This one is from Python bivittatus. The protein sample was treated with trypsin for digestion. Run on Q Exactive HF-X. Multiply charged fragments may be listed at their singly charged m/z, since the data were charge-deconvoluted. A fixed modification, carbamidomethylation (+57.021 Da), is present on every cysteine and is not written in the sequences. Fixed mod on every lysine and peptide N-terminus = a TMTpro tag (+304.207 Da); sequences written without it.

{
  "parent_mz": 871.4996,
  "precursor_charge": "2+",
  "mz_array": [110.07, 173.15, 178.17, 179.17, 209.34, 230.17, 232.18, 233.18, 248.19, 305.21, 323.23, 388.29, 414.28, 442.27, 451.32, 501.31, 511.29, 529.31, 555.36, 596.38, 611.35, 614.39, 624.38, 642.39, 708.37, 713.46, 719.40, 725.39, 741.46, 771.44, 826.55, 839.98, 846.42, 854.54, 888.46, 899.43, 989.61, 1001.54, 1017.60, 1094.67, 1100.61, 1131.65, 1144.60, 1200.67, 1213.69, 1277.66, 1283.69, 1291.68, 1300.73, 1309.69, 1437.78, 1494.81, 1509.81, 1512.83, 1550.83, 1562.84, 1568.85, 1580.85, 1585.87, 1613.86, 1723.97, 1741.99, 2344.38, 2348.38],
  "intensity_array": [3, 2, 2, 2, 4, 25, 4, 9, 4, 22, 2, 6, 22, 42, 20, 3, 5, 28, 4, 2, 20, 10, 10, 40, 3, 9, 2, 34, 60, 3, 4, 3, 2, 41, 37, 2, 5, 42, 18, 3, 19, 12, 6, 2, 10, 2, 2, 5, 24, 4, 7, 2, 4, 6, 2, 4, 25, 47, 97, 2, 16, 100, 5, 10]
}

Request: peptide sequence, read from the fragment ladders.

The precursor ion (m/z 871.4996, charge 2+) has a neutral mass of 1740.985 Da.

The y ladder begins at 19.018 (water plus a proton) and is read from the C-terminus:
y1 451.32: +432.30 = K(+304.21)
y2 611.35: +160.03 = C(+57.02)
y3 725.39: +114.04 = N
y4 888.46: +163.07 = Y
y5 1001.54: +113.08 = L/I
y6 1100.61: +99.07 = V
y7 1213.69: +113.08 = L/I
y8 1300.73: +87.04 = S
Last y ion to MH+: 441.26 = H with the terminal +304.21

The b series goes from the N-terminus, and its starting value is a proton (1.007):
b1 442.27: +441.26 = H with the terminal +304.21
b2 529.31: +87.04 = S
b3 642.39: +113.08 = L/I
b4 741.46: +99.07 = V
b5 854.54: +113.08 = L/I
b6 1017.60: +163.06 = Y
b7 1131.65: +114.05 = N
b8 1291.68: +160.03 = C(+57.02)
The gap from the last b ion to the whole peptide (MH+, less water) is 432.30, which corresponds to K(+304.21)

Peptide match HSLVLYNCK; calc. mass 1740.984 Da. These steps cannot tell L from I.

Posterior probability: 99%
What each peak is: 451.32 y1 +K, 611.35 y2 +C, 725.39 y3 +N, 888.46 y4 +Y, 1001.54 y5 +L, 1100.61 y6 +V, 1213.69 y7 +L, 1300.73 y8 +S, 442.27 b1 +H, 529.31 b2 +S, 642.39 b3 +L, 741.46 b4 +V, 854.54 b5 +L, 1017.60 b6 +Y, 1131.65 b7 +N, 1291.68 b8 +C, 708.37 y3-17, 1283.69 y8-17, 511.29 b2-18, 624.38 b3-18, 414.28 a1, 501.31 a2, 614.39 a3, 713.46 a4, 826.55 a5, 989.61 a6, 1741.99 precursor, 110.07 immonium H, 305.21 tag ion